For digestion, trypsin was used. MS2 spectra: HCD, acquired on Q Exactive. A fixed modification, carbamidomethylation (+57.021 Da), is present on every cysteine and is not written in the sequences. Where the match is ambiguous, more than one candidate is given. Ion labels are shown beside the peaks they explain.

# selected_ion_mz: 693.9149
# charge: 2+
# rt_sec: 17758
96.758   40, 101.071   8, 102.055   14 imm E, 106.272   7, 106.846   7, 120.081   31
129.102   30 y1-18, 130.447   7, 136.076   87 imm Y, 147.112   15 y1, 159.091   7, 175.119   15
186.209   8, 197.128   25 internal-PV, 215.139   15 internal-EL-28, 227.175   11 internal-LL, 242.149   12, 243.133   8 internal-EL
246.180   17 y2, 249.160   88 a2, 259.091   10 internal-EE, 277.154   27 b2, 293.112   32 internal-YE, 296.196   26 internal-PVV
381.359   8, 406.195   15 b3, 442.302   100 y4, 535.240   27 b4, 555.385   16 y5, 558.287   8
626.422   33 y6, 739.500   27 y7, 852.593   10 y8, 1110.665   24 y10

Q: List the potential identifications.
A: IYEELLAIPVVK (0.99)

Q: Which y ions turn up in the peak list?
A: y1, y2, y4, y5, y6, y7, y8 and y10.

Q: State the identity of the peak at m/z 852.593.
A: Assignment for m/z 852.593: y8, i.e. the last 8 residues (LLAIPVVK), charge 1+.

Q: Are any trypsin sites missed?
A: Count: 0.

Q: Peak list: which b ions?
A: b2, b3 and b4.